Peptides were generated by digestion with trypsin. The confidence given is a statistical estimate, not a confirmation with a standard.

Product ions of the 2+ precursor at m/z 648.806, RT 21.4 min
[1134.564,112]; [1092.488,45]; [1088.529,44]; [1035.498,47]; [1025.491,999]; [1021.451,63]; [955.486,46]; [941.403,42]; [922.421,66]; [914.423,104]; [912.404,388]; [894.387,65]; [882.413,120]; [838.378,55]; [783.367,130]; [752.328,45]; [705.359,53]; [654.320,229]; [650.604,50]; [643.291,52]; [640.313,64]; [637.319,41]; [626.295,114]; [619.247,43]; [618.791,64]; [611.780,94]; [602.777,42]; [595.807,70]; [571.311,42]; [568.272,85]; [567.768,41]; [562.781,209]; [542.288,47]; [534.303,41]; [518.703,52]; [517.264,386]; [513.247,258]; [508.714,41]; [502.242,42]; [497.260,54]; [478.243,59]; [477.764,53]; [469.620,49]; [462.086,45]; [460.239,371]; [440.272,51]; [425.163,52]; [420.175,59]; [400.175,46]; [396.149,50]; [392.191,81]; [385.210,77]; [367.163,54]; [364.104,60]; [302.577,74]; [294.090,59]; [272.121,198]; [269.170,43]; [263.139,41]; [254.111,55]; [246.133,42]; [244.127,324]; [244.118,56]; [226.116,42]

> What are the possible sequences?
[+57.0215]-DVIEEHGPSEK, 85%; alternatively something unlisted, 15%

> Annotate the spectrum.
- y9, 1025.491
- y8, 912.404
- y5, 517.264
- y4, 460.239
- a2, 244.127
- y9^2+, 513.247
- y6, 654.320
- y10^2+, 562.781
- b2, 272.121
- y7, 783.367
- y7^2+, 392.191
- b3, 385.210
- y8-H2O, 894.387
- b9, 1021.451
- b2-H2O, 254.111
- b5, 643.291
- internal EEH, 396.149

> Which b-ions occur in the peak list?
b2, b3, b5 and b9.

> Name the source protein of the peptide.
RNA-binding protein FXR1 (FXR1, P51114), residues 568 to 578.